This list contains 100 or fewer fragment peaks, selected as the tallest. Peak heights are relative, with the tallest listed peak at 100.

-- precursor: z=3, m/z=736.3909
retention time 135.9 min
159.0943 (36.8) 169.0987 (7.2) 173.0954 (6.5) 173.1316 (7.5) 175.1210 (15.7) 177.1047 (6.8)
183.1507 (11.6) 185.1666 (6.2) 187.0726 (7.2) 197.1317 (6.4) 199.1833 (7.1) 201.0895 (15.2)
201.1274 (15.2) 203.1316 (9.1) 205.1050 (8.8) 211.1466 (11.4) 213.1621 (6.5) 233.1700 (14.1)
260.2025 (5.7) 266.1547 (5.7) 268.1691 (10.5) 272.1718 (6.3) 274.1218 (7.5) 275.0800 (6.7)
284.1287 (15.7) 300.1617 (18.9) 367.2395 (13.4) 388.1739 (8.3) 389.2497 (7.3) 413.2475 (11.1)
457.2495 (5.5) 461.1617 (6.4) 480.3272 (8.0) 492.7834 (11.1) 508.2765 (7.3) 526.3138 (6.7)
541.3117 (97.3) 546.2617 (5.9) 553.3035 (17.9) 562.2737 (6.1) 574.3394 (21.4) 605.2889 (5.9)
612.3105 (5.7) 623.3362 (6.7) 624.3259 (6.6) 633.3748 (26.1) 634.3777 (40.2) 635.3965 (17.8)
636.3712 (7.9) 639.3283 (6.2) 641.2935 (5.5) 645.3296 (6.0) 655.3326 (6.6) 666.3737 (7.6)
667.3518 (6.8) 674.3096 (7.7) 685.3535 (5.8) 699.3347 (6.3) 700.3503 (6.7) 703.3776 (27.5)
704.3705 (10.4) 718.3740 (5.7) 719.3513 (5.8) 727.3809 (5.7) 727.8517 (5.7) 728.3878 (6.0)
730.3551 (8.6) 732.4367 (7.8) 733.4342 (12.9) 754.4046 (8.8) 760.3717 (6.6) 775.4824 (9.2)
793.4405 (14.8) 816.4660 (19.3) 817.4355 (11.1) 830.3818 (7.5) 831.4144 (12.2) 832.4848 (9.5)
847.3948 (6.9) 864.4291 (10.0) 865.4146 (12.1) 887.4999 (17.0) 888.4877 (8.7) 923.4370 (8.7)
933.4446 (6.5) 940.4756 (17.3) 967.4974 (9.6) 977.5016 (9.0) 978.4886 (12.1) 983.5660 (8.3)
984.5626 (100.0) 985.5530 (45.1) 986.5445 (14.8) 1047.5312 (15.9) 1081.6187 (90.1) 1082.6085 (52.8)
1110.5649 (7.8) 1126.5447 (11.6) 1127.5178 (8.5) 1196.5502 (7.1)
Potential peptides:
1) GEPLGVIC[Carbamidomethyl]NWPPALESALQR - 0.99
Mods: carbamidomethylation on C8; Formula: C98H155N27O29S; Bonds covered: 12 of 19; Protein match: Disco-interacting protein 2 homolog B (DIP2B, Q9P265); Neutral mass: 2206.151 Da; Residues whose order the peaks leave open: G1-E2, L4-V6, C8-N9, S16-Q19
Interpreted peaks: 175.1210: y1+; 574.3394: y5+; 703.3776: y6+; 816.4660: y7+; 887.4999: y8+; 984.5626: y9+; 492.7834: y9++; 1081.6187: y10+; 541.3117: y10++; 187.0726: b2+; 284.1287: b3+; 553.3035: b6+; 666.3737: b7+; 940.4756: b9+; 1126.5447: b10+; 685.3535: y6-H2O+; 923.4370: b9-NH3+; 266.1547: int. PPA; 268.1691: int. PLG; 367.2395: int. PLGV; 461.1617: int. C[Carbamidomethyl]NW; 480.3272: int. PLGVI; 159.0943: imm(W)

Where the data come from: Sampled organism(s): Homo sapiens. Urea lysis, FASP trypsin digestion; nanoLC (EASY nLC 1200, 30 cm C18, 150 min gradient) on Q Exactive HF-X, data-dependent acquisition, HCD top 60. Sample details: strain: HK-2; material: cells. Enzyme: trypsin. The fragments were produced by HCD.